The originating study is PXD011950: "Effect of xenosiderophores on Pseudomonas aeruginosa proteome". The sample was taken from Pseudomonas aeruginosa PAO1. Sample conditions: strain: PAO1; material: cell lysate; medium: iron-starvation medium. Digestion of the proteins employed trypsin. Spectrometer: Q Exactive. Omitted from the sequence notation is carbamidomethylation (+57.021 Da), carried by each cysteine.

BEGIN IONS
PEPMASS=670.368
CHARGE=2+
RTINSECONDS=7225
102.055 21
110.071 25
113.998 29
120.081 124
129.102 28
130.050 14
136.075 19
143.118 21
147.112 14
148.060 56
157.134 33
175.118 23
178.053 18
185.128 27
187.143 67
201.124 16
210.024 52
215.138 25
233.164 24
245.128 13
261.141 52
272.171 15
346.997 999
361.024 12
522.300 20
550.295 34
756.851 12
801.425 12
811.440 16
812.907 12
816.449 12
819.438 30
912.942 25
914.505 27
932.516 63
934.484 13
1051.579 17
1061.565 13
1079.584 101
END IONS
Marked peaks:
y1 148.060
y2 261.141
b5 550.295
b8 819.438
b9 932.516
b10 1079.584
y1-H2O 130.050
b8-H2O 801.425
b9-H2O 914.505
b10-H2O 1061.565
a2 143.118
a5 522.300
imm E 102.055
imm H 110.071
imm F 120.081
Match: GLLEHPATLFLE 90%
PTMs: none
Monoisotopic mass: 1338.7184 Da
Bond coverage: 5 of 11
Protein match: Lipoamide acyltransferase component of branched-chain alpha-keto acid dehydrogenase complex (bkdB, Q9I1M0)
Position in protein: 417-428
Organism: Pseudomonas aeruginosa
Precursor neutral mass: 1338.721 Da
Residues the ladder does not order: G1-H5, P6-T8